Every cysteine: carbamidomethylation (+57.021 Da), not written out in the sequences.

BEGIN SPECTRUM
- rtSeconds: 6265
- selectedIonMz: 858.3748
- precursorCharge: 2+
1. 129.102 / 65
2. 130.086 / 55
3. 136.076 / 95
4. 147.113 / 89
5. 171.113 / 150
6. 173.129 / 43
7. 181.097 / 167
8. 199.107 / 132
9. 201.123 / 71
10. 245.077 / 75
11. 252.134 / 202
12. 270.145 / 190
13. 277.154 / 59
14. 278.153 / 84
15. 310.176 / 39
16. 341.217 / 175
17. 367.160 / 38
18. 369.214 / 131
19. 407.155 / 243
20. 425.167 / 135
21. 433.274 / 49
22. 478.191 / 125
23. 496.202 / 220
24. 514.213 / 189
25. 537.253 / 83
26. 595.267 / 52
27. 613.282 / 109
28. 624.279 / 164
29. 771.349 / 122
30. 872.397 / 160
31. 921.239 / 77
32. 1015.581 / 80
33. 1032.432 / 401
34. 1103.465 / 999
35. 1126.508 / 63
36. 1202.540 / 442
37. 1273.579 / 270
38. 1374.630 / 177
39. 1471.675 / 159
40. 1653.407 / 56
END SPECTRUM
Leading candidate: EDPTAVACTFSCVMK
How sure: secure, 99%
Mods: only the fixed ones
Chemical formula: C71H114N18O25S3
Theoretical neutral mass: 1714.7365 Da
Intensity explained: 81%
Backbone bonds with an ion: 12 of 14
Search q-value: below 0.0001
Protein match: Coatomer subunit gamma-1 (Copg1, Q4AEF8)
Residues: 715-729
Measured neutral mass: 1714.735 Da
Ions assigned:
ion	m/z
y1	147.11
y2	278.15
y4	537.25
y5	624.28
y6	771.35
y7	872.40
y8	1032.43
y9	1103.47
y10	1202.54
y11	1273.58
y12	1374.63
y13	1471.68
b2	245.08
b5	514.21
b6	613.28
y1-H2O	129.10
y1-NH3	130.09
b4-H2O	425.17
b5-H2O	496.20
b6-H2O	595.27
AV internal	171.11
PT-H2O internal	181.10
PT internal	199.11
PTA-H2O internal	252.13
PTA internal	270.15
PTAV internal	369.21

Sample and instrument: In terms of species, the sample is from Rattus norvegicus. The proteins were cleaved with trypsin. What were the spectra measured on? Q Exactive.